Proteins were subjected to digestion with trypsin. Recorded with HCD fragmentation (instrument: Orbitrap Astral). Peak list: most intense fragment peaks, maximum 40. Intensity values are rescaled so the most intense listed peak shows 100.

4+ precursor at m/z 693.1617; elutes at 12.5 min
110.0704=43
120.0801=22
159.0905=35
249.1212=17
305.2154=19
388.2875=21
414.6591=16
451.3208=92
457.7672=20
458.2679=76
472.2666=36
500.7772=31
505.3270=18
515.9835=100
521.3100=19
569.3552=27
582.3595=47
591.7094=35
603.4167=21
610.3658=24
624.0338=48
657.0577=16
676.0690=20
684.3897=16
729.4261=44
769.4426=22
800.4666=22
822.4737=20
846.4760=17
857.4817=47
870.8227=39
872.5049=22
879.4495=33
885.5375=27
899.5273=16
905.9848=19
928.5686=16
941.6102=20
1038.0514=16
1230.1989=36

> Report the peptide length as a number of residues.
The peptide has 17 residues.

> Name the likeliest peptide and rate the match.
  [TMTpro]-ISPFGHGLK[TMTpro]PLDVAFMK[TMTpro] (99%)

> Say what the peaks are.
451.3208 y1; 582.3595 y2; 729.4261 y3; 800.4666 y4; 899.5273 y5; 885.5375 y10 2+; 505.3270 b2; 472.2666 b6 2+; 500.7772 b7 2+; 515.9835 b9 3+; 110.0704 Imm-H; 120.0801 Imm-F; 305.2154 intact tag